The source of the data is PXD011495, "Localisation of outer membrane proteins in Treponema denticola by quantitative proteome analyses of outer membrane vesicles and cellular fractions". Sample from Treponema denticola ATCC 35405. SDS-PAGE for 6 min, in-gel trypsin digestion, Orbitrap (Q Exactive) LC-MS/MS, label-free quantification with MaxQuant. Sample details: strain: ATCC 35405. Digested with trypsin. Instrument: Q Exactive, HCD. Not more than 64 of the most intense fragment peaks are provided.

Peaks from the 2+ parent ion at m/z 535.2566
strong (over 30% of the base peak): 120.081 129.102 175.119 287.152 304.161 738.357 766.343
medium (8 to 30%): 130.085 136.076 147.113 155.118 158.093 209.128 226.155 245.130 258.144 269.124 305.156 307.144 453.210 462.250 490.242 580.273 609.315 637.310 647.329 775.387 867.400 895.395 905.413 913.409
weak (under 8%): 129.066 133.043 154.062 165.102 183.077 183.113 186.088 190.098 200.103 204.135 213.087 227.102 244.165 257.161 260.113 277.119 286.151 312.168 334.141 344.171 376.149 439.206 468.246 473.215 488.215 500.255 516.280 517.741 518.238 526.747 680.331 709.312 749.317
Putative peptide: FRGEFEER [confident, 99%]
PTMs: none; Calculated mass: 1068.4989 Da; Explained intensity: 48%; Bond coverage: 5 of 7; Organism: Treponema denticola
What each peak is: 120.081: immonium F, 175.119: y1, 304.161: y2, 287.152: b2-NH3, 158.093: y1-NH3, 490.242: b4, 867.400: a7, 580.273: y4, 637.310: b5, 905.413: y7-NH3, 453.210: y7-NH3^2, 609.315: a5, 895.395: b7, 462.250: a4, 277.119: int(EF), 473.215: b4-NH3, 526.747: precursor-NH3^2, 709.312: y5, 344.171: b3-NH3, 286.151: y2-H2O, 334.141: int(GEF)